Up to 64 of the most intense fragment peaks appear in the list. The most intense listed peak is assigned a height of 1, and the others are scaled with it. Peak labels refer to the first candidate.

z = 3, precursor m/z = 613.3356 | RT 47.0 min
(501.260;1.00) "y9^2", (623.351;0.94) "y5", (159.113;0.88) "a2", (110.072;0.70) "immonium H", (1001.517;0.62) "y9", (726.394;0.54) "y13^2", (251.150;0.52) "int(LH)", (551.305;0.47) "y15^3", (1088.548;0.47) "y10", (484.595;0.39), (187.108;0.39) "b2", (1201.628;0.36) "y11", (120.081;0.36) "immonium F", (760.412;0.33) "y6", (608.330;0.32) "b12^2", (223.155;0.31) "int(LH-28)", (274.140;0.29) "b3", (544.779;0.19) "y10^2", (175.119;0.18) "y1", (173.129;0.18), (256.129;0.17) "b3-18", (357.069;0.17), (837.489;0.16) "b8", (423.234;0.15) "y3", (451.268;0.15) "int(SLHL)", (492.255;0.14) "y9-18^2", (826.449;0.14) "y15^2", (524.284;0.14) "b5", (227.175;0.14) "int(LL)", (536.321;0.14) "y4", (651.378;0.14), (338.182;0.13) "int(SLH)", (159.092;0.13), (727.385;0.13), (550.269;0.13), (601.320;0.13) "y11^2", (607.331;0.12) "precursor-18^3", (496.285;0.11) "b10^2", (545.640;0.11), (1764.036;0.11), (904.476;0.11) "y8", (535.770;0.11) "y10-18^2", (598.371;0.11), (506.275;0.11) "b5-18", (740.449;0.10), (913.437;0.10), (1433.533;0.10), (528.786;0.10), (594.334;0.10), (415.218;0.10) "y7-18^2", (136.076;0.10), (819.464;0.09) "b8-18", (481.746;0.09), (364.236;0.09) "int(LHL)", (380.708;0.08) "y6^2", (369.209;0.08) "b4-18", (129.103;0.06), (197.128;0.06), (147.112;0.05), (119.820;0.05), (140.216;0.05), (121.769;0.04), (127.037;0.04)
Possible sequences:
#1 SVSLHLLSPGSHSLFTR - 99%
Elemental formula: C82H132N24O24
Precursor mass error: +0.2 ppm
Matched intensity: 81%
Taxon: Homo sapiens
Stretches of unproven order: S1-V2, F15-T16

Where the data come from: Biological source: Homo sapiens. The technique used to fragment the peptides was HCD.